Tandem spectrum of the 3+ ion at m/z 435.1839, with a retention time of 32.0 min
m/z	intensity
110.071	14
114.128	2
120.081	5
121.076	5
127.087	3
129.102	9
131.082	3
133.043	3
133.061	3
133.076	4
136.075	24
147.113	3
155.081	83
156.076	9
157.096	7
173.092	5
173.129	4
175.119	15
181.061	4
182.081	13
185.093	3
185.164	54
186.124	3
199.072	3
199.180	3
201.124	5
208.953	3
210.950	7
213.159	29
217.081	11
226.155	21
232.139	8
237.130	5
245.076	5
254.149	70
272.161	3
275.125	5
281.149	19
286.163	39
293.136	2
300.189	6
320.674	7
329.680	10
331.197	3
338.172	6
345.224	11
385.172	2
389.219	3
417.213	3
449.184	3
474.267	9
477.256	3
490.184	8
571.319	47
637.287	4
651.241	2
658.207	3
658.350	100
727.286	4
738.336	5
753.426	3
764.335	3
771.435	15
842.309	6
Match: DEGTYTC[Carbamidomethyl]ALHH - leaning
Observed mass: 1302.530 Da
Marked peaks: 136.075 imm Y | 110.071 imm H | 217.081 a2 | 156.076 y1 | 275.125 y2-H2O | 245.076 b2 | 738.336 y6 | 637.287 y5 | 133.043 imm C(cam) | 477.256 y4 | 293.136 y2

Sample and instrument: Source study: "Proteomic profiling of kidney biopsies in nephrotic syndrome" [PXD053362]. Sample origin: Homo sapiens. Kidney biopsies from children and adults with idiopathic nephrotic syndrome, classified as minimal change disease or focal segmental glomerulosclerosis across three age groups, were laser-microdissected into glomeruli and tubulointerstitium and analysed by label-free proteomics. The aim was to find proteomic patterns related to histological pattern and age. Recorded for this sample: material: laser-microdissected kidney biopsy tissue (FFPE); clinical group: idiopathic nephrotic syndrome. The digestion used trypsin. How were the spectra acquired? On Orbitrap Exploris 480, using HCD.